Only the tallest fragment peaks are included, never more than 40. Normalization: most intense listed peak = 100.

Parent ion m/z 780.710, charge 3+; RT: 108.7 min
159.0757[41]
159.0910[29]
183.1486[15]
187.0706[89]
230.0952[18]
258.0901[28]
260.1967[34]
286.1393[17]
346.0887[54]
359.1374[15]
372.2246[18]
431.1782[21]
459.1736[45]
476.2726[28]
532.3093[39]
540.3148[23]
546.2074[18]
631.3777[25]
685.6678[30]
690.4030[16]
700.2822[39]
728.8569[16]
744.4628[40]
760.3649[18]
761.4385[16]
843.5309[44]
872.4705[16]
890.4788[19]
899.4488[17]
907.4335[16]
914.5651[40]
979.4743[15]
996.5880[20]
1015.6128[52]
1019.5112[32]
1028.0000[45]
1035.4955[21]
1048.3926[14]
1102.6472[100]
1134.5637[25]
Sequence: GEVPC[+57.0215]TVTSASPLEEATLSELK plus a sodium ion in place of a proton (+21.982 Da), site not determined (40%) or none of these (60%)
Peak identities: {"a2": 159.08, "b2": 187.07, "y2": 260.20, "b3": 286.14, "internal PC[+57.0215]T": 359.14, "y4": 476.27, "y19+++": 685.67, "y6": 690.40, "y7": 761.44, "y8-H2O": 872.47, "y8": 890.48, "y17++": 899.45, "y18++": 979.47, "y19++": 1028.00}

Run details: Sampled organism(s): Homo sapiens. Experimental condition: material: retinal pigment epithelium, organelle-enriched fraction; clinical group: early AMD (Minnesota Grading System stage 2). Digest: trypsin. Spectrometer: Orbitrap Fusion Lumos.